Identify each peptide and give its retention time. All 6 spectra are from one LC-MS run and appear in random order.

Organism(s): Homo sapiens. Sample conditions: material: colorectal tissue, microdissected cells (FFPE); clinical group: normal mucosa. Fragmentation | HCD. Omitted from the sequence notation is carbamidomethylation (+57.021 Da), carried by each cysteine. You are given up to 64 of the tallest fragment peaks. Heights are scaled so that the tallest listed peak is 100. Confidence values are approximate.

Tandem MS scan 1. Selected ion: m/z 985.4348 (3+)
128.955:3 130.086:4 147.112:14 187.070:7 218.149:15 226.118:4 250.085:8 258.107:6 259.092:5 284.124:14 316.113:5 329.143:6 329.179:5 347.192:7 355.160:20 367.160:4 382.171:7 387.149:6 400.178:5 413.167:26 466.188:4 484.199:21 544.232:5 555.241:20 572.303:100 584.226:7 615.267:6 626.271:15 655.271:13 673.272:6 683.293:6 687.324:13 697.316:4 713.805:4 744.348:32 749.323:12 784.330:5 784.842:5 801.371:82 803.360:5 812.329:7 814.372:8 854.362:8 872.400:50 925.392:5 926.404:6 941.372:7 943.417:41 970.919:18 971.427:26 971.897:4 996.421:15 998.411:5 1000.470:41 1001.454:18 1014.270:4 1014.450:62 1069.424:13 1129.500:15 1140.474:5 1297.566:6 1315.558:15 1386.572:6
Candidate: EAGAASGEQAAAPGEEAAAGEEGAAGGDPQEAK (almost certain, 99%)
Peak identities: {"130.09": "y1-NH3", "147.11": "y1", "187.07": "GE internal", "218.15": "y2", "226.12": "PQ internal", "258.11": "b3", "259.09": "EE internal", "284.12": "PGE internal", "316.11": "GEE internal", "329.14": "b4", "329.18": "y3-H2O", "347.19": "y3", "355.16": "PQE internal", "382.17": "b5-H2O", "387.15": "GEEA internal", "400.18": "b5", "413.17": "PGEE internal", "484.20": "PGEEA internal", "544.23": "b7", "555.24": "PGEEAA internal", "572.30": "y5", "655.27": "b8-H2O", "673.27": "b8", "687.32": "y6", "744.35": "y7", "784.33": "y8-NH3", "801.37": "y8", "854.36": "b10-H2O", "872.40": "y9", "925.39": "b11-H2O", "926.40": "y10-NH3", "943.42": "b11", "970.92": "y21++", "971.43": "y21++ isotope", "996.42": "b12-H2O", "1000.47": "y11", "1014.45": "b12", "1129.50": "y12", "1297.57": "b15", "1315.56": "y14"}
Eluted at 81.9 min

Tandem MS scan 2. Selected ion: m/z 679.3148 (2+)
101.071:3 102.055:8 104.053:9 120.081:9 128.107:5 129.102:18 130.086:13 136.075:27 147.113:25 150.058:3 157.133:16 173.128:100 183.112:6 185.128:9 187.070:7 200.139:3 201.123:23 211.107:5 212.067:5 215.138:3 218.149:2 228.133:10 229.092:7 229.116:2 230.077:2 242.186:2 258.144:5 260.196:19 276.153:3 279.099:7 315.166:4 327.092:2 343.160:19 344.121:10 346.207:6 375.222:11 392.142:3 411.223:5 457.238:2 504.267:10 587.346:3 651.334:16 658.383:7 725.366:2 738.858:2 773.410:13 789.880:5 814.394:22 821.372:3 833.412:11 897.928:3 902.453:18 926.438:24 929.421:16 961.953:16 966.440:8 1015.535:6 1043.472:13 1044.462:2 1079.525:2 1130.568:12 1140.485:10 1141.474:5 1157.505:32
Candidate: SINNDYFEDLK (almost certain, 99%)
Peak identities: {"102.06": "imm. E", "120.08": "imm. F", "129.10": "y1-H2O", "130.09": "y1-NH3", "136.08": "imm. Y", "147.11": "y1", "173.13": "a2", "183.11": "b2-H2O", "200.14": "IN-CO internal", "201.12": "b2", "228.13": "IN internal", "229.09": "NN internal", "229.12": "DL internal", "230.08": "ND internal", "242.19": "y2-H2O", "260.20": "y2", "279.10": "DY internal", "315.17": "b3", "344.12": "NND internal", "375.22": "y3", "392.14": "FED internal", "504.27": "y4", "651.33": "y5", "814.39": "y6", "929.42": "y7", "1043.47": "y8", "1140.49": "y9-NH3", "1157.51": "y9"}
Eluted at 126.1 min

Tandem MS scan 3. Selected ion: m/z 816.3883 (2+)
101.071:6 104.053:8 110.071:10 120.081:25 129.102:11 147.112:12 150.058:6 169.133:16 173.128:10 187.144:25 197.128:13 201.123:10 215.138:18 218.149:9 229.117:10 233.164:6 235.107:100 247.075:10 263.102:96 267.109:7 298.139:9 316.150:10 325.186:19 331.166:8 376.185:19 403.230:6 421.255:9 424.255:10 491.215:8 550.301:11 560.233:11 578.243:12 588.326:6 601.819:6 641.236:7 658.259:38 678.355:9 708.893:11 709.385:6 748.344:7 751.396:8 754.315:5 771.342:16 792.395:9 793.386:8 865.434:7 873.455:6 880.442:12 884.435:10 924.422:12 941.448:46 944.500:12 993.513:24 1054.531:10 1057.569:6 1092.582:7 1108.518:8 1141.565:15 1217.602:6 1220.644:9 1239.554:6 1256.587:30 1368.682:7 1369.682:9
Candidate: DFIDSLGLLHEQNM (almost certain, 99%)
Peak identities: {"101.07": "imm. Q", "104.05": "imm. M", "110.07": "imm. H", "120.08": "imm. F", "150.06": "y1", "173.13": "SL-CO internal", "201.12": "SL internal", "229.12": "ID internal", "235.11": "a2", "247.08": "y2-NH3", "263.10": "b2", "267.11": "HE internal", "298.14": "IDS-H2O internal", "316.15": "IDS internal", "376.19": "b3", "421.26": "GLLH internal", "491.22": "b4", "560.23": "b5-H2O", "578.24": "b5", "641.24": "y5-NH3", "658.26": "y5", "748.34": "b7", "754.32": "y6-NH3", "771.34": "y6", "884.44": "y7", "924.42": "y8-NH3", "941.45": "y8", "1054.53": "y9", "1141.57": "y10", "1239.55": "y11-NH3", "1256.59": "y11", "1368.68": "b12", "1369.68": "y12"}
Eluted at 209.3 min

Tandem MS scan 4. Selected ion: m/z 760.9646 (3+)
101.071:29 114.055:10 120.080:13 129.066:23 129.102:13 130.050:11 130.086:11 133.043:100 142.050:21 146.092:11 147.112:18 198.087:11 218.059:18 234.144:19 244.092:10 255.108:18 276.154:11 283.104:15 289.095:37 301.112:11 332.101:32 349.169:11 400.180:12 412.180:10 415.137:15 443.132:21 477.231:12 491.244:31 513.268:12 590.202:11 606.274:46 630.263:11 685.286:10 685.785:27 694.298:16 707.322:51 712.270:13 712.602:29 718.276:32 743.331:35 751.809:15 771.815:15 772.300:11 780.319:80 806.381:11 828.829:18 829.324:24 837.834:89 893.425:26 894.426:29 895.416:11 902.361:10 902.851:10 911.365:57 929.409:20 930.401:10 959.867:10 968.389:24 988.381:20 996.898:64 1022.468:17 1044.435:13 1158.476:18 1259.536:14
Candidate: GACGNFDGDQTNDWHDSQEK (almost certain, 99%)
Peak identities: {"101.07": "a2", "120.08": "imm. F", "129.07": "b2", "129.10": "y1-H2O", "130.09": "y1-NH3", "133.04": "imm. C(cam)", "147.11": "y1", "218.06": "CG internal", "244.09": "DQ internal", "276.15": "y2", "289.10": "b3", "301.11": "GDQ internal", "332.10": "CGN internal", "443.13": "b5-NH3", "491.24": "y4", "590.20": "b6-NH3", "606.27": "y5", "630.26": "y10++", "685.29": "y11-H2O++", "685.79": "y11-NH3++", "694.30": "y11++", "718.28": "y18+++", "743.33": "y6", "751.81": "y12++", "780.32": "y13++", "828.83": "y14-H2O++", "829.32": "y14-H2O++ isotope", "837.83": "y14++", "902.36": "y15-H2O++", "902.85": "y15-NH3++", "911.37": "y15++", "929.41": "y7", "959.87": "y16-NH3++", "968.39": "y16++", "988.38": "y17-NH3++", "996.90": "y17++", "1044.44": "y8", "1158.48": "y9", "1259.54": "y10"}
Eluted at 74.4 min

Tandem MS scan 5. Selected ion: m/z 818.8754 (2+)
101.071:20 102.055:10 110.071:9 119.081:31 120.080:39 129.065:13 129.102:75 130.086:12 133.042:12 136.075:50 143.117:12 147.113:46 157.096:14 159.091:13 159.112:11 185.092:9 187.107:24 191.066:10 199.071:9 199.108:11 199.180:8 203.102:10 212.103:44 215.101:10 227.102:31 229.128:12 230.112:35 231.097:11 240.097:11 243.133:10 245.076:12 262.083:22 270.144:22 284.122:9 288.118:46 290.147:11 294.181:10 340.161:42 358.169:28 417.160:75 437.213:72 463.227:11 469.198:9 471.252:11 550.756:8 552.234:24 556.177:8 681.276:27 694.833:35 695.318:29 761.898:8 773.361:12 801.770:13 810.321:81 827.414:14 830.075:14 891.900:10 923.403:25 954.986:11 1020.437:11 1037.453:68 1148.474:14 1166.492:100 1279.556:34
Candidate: AGTQIENIEEDFRN[Deamidated] (almost certain, 99%)
Peak identities: {"101.07": "a2", "102.06": "imm. E", "120.08": "imm. F", "129.07": "b2", "212.10": "b3-H2O", "230.11": "b3", "243.13": "IE internal", "245.08": "ED internal", "290.15": "y2", "340.16": "b4-H2O", "358.17": "b4", "437.21": "y3", "471.25": "b5", "552.23": "y4", "681.28": "y5", "695.32": "y11-H2O++", "810.32": "y6", "827.41": "b8", "923.40": "y7", "1020.44": "y8-NH3", "1037.45": "y8", "1148.47": "y9-H2O", "1166.49": "y9", "1279.56": "y10"}
Eluted at 137.4 min

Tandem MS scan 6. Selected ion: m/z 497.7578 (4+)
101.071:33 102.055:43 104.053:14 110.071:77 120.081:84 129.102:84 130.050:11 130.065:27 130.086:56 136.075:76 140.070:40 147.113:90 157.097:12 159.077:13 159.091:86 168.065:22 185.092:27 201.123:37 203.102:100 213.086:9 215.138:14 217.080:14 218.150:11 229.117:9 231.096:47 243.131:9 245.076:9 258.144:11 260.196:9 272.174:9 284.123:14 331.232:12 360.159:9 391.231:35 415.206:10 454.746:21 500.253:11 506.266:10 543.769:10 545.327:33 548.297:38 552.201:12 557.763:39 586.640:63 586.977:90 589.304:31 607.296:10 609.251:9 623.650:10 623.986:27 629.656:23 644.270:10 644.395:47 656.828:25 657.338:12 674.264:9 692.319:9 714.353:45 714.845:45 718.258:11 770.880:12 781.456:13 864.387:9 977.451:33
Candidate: TEDGTGVRDYIHVVDLAK (almost certain, 99%)
Peak identities: {"102.06": "imm. E", "110.07": "imm. H", "129.10": "y1-H2O", "130.09": "y1-NH3", "136.08": "imm. Y", "147.11": "y1", "157.10": "GV internal", "159.08": "GT internal", "201.12": "y2-NH3", "203.10": "a2", "213.09": "b2-H2O", "217.08": "ED-CO internal", "218.15": "y2", "229.12": "DL internal", "231.10": "b2", "245.08": "ED internal", "258.14": "TGV internal", "331.23": "y3", "391.23": "y7++", "545.33": "y5", "548.30": "y15+++", "586.64": "y16+++", "586.98": "y16+++ isotope", "629.66": "y17+++", "644.40": "y6", "781.46": "y7"}
Eluted at 139.0 min